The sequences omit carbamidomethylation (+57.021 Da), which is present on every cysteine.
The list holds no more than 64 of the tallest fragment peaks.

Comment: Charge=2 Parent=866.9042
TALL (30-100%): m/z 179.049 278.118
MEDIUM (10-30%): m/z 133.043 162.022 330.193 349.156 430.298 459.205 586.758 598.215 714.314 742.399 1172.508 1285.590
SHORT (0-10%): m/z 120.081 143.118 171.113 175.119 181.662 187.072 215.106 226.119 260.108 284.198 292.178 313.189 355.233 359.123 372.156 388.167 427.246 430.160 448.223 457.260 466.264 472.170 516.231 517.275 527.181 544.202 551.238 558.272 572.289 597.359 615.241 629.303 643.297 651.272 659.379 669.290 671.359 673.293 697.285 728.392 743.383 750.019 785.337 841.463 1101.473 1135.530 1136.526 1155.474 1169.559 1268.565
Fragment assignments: 179.049 y1 +C; 278.118 y2 +V; 349.156 y3 +A; 448.223 y4 +V; 359.123 b4; 430.160 b5 +A; 544.202 b6 +N; 615.241 b7 +A; 714.314 b8 +V; 1101.473 b11 +CVQ; 1172.508 b12 +A; 1285.590 b13 +L; 260.108 y2-H2O; 743.383 y7-NH3; 527.181 b6-NH3; 598.215 b7-NH3; 697.285 b8-NH3; 1155.474 b12-NH3; 1268.565 b13-NH3; 143.118 int(AV-CO); 171.113 int(AV); 187.072 int(AD); 284.198 int(ALV); 313.189 int(QAL); 372.156 int(DANA); 388.167 int(CVQ); 459.205 int(CVQA); 133.043 immonium C(cam)
Peptide call: GADDANAVCVQALVAVC (confident)
Modifications: only the fixed ones
Chemical formula: C70H117N21O26S2
Precursor mass error: +1.1 ppm
Matched intensity: 61%
Backbone bonds with an ion: 11 of 16
Organism: Mycobacterium tuberculosis

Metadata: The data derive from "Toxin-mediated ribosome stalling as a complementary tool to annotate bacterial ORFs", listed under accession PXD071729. Sample origin: Mycobacterium tuberculosis H37Rv. The protease here was trypsin. The mass spectrometer was Orbitrap Eclipse.